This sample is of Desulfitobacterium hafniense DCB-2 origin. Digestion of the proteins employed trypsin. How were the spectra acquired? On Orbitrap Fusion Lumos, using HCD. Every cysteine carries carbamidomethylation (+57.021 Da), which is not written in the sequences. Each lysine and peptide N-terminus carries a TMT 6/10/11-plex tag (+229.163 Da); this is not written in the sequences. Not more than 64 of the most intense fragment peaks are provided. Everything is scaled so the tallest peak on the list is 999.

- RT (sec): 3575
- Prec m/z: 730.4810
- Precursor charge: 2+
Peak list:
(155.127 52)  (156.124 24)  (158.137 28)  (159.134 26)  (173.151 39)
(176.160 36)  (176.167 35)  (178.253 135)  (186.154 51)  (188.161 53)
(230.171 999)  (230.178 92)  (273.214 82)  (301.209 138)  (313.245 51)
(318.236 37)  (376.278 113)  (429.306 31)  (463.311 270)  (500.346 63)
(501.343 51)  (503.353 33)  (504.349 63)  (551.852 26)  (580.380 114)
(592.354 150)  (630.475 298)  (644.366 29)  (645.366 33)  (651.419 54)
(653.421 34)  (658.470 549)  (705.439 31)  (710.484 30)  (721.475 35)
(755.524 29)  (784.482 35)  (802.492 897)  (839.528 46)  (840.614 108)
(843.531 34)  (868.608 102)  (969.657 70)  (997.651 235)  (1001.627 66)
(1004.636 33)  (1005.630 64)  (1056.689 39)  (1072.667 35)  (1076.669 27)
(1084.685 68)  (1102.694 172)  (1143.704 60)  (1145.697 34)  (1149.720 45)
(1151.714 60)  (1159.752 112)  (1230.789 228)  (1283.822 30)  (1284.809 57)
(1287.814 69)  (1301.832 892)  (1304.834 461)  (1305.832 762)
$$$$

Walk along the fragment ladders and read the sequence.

The precursor at m/z 730.4810 with charge 2+ has a neutral mass of 1458.947 Da.

Stepping through the y ions from the C-terminus, beginning from water plus a proton (19.018):
y1 376.278: +357.260 = K(+229.16)
y2 463.311: +87.033 = S
y3 592.354: +129.043 = E
y4 705.439: +113.085 = L/I
y5 802.492: +97.053 = P
y6 1159.752: +357.260 = K(+229.16)
Last y ion to whole peptide (MH+): 300.20 = A with the terminal +229.16

b series read N-terminus first; origin at a proton (1.007):
b1 301.209: +300.202 = A with the terminal +229.16
b2 658.470: +357.261 = K(+229.16)
b3 755.524: +97.054 = P
b4 868.608: +113.084 = L/I
b5 997.651: +129.043 = E
b6 1084.685: +87.034 = S
From: last b ion; to: whole peptide (MH+ - H2O); difference: 357.26 = K(+229.16)

The peptide assignment is AKPIESK, for which the calculated mass is 1458.938 Da. The mass differences alone cannot distinguish L from I.

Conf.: very high
Interpreted peaks: 230.171 = intact tag, 273.214 = a1, 301.209 = b1, 376.278 = y1, 463.311 = y2, 580.380 = y6 2+, 592.354 = y3, 630.475 = a2, 658.470 = b2, 705.439 = y4, 721.475 = prec-H2O 2+, 755.524 = b3, 784.482 = y5-H2O, 802.492 = y5, 840.614 = a4, 868.608 = b4, 969.657 = a5, 997.651 = b5, 1056.689 = a6, 1084.685 = b6, 1159.752 = y6